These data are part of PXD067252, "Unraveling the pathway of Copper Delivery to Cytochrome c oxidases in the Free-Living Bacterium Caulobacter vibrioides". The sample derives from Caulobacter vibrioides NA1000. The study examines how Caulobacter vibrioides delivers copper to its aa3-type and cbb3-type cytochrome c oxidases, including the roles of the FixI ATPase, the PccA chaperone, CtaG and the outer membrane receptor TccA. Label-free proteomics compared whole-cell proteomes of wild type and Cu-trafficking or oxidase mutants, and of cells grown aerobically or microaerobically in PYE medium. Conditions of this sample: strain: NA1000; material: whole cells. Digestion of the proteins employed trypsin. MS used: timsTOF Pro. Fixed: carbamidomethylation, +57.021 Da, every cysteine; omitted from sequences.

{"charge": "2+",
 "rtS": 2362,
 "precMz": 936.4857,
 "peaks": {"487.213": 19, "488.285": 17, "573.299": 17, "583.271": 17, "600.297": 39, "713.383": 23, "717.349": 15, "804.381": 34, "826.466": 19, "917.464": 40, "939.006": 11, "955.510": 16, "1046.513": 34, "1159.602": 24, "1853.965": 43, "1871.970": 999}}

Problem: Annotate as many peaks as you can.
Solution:
b4	487.213
y4	488.285
b5-NH3	583.271
b5	600.297
b6	713.383
y6	717.349
y7	804.381
b7	826.466
y8	917.464
b8	955.510
y9	1046.513
y10	1159.602
parent	1871.970

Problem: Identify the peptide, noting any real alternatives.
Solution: DKDQILLEISNDAIER
Estimated probability: 99%
Next best: none

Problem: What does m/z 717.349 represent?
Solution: The peak at m/z 717.349 is the ion y6, which here means the last 6 residues (NDAIER), charge 1+.

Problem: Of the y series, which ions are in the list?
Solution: y4, y6, y7, y8, y9 and y10.